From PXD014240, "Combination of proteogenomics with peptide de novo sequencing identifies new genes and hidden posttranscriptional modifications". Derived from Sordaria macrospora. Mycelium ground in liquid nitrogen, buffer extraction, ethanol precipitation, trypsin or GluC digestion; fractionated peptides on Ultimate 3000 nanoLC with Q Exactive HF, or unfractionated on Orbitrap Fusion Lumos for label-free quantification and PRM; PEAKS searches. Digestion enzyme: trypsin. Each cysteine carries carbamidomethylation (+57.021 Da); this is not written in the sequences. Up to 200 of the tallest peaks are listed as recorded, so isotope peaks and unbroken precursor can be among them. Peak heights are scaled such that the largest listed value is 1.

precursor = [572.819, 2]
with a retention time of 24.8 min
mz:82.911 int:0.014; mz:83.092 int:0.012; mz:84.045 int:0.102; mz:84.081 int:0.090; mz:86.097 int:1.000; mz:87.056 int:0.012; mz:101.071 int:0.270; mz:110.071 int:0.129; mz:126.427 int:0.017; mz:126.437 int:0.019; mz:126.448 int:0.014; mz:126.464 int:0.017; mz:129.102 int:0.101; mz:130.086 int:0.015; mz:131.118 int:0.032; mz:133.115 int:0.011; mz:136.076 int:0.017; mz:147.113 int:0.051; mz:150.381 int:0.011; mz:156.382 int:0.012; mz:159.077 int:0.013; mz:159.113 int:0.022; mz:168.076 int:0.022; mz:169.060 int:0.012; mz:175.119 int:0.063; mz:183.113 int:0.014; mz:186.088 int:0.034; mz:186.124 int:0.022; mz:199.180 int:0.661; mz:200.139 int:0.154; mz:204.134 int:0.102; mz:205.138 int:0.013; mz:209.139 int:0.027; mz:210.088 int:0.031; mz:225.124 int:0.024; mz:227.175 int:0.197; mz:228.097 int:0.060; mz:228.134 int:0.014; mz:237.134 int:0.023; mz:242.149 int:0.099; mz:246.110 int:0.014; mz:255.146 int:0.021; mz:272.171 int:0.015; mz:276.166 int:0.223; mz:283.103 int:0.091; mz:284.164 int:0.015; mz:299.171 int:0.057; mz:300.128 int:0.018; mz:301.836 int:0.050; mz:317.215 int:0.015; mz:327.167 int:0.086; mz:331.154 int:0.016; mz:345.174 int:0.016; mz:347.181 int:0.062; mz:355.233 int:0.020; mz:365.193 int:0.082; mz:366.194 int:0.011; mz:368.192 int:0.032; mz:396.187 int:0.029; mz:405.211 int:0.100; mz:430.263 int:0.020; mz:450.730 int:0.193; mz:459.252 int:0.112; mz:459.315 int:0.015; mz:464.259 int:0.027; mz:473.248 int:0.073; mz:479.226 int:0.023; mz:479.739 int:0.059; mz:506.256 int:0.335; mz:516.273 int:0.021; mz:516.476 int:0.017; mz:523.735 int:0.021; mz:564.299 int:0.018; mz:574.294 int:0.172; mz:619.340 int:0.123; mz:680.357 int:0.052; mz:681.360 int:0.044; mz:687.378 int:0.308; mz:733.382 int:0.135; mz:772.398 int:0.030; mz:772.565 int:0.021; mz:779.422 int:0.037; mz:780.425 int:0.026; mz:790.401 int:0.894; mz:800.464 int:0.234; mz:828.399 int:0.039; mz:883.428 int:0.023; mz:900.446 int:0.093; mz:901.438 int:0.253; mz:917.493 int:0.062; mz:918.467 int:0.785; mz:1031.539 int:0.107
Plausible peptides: {"ILQGNLTETR": "99%"}
Mods: none | Monoisotopic mass: 1143.6248 Da | Explained intensity: 68% | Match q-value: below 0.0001 | Taxon: Sordaria macrospora | Residues whose order the peaks leave open: none
Peak labels: [(84.045, "Imm-E-H2O"), (86.097, "Imm-L/I"), (87.056, "Imm-N"), (101.071, "Imm-Q"), (175.119, "y1"), (186.088, "QG internal"), (199.180, "a2"), (200.139, "NL-CO internal"), (227.175, "b2"), (228.134, "NL internal"), (242.149, "LQ internal"), (276.166, "y2"), (299.171, "LQG internal"), (300.128, "QGN internal"), (355.233, "b3"), (405.211, "y3"), (450.730, "y8-H2O^2"), (506.256, "y4"), (516.273, "y9^2"), (564.299, "precursor-NH3^2"), (619.340, "y5"), (733.382, "y6"), (772.398, "y7-H2O"), (790.401, "y7"), (900.446, "y8-H2O"), (901.438, "y8-NH3"), (918.467, "y8"), (1031.539, "y9")]
Looks chimeric with: GTSVIITSNPR (2+), giving b2 159.077, b3 246.110, y2 272.171, b4 345.174, y4 473.248, y5 574.294, y6 687.378, y7 800.464